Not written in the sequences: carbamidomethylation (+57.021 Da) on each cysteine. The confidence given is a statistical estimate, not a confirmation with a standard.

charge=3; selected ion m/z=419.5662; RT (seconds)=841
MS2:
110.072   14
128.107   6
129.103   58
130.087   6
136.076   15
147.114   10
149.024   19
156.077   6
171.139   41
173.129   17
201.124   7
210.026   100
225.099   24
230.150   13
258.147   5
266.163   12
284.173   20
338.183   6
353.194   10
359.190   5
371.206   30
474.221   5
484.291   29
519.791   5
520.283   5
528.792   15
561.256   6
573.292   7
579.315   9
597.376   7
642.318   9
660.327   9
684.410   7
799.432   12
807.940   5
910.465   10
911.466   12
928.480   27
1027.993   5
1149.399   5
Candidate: VTKEDSLLSHK
Match confidence: very high
Other possibilities: -
Molecular formula: C54H93N15O19
Calculated monoisotopic mass: 1255.6772 Da
Matched intensity: 63%
Backbone bonds with an ion: 10 of 10
Protein match: Band 4.1-like protein 5 (EPB41L5, Q9HCM4)
Protein's organism: Homo sapiens
Residues the ladder does not order: none
Peak identities: imm. H = 110.072; y1-H2O+ = 129.103; y1-NH3+ = 130.087; y1+ = 147.114; a2+ = 173.129; b2+ = 201.124; int(SH) = 225.099; int(TK) = 230.150; int(KE) = 258.147; y2-H2O+ = 266.163; y2+ = 284.173; int(LSH) = 338.183; y3-H2O+ = 353.194; y3+ = 371.206; int(TKED) = 474.221; y4+ = 484.291; y9-H2O++ = 519.791; y9-NH3++ = 520.283; y9++ = 528.792; b5+ = 573.292; y10++ = 579.315; y5+ = 597.376; b6-H2O+ = 642.318; b6+ = 660.327; y6+ = 684.410; y7+ = 799.432; y8-H2O+ = 910.465; y8+ = 928.480

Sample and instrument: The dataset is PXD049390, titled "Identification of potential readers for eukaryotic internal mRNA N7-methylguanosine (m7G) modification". Derived from Homo sapiens. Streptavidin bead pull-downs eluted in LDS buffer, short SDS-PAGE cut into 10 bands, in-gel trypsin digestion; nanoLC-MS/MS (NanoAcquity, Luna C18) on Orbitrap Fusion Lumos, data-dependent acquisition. The sample: strain: HepG2; material: cell lysate; extract: biotinylated RNA probe streptavidin pull-down; fraction: gel band 04. Proteolysis: trypsin. MS instrument: Orbitrap Fusion Lumos.